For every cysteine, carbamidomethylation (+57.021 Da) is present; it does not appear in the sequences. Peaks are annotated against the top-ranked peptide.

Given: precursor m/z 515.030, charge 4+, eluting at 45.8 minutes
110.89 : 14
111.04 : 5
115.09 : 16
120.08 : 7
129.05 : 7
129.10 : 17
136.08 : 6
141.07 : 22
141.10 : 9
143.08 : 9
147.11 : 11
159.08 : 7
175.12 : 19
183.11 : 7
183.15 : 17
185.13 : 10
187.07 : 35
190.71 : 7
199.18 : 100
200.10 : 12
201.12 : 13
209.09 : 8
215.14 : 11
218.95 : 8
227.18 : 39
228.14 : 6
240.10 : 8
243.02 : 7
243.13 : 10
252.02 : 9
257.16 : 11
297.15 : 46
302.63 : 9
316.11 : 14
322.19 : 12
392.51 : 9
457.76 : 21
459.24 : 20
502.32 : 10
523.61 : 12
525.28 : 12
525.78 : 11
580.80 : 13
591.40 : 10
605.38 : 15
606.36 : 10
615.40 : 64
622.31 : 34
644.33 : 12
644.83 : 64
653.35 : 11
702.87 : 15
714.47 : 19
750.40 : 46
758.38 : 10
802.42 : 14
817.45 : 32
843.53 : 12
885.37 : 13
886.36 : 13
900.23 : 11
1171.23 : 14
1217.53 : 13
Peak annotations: imm. F = 120.08 | imm. Y = 136.08 | y1 = 175.12 | a2 = 199.18 | b2 = 227.18 | internal PAQ = 297.15 | y2 = 322.19 | y3 = 459.24 | y8++ = 525.28 | y9-NH3++ = 580.80 | y4 = 622.31 | y10-H2O++ = 644.33 | y10-NH3++ = 644.83 | y11++ = 702.87 | y5 = 750.40 | y12-NH3++ = 758.38 | y13++ = 802.42
Proposed sequence: LLEPAQVQQLADKYHFR isolated at M+1
Match confidence: probable, 90%
Elemental formula: C94H146N26O26
Theoretical neutral mass: 2055.0902 Da
Share of listed intensity explained: 43%
Cleavages seen: 9 of 16
Protein match: Xyloside xylosyltransferase 1 (XXYLT1, Q8NBI6)
Protein positions: 309-325
Organism: Homo sapiens
Order taken from the database: E3-P4, A5-Q6, V7-Q9, L10-D12

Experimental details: Taxon: Homo sapiens. Proteins were subjected to digestion with trypsin. Fragmentation = HCD.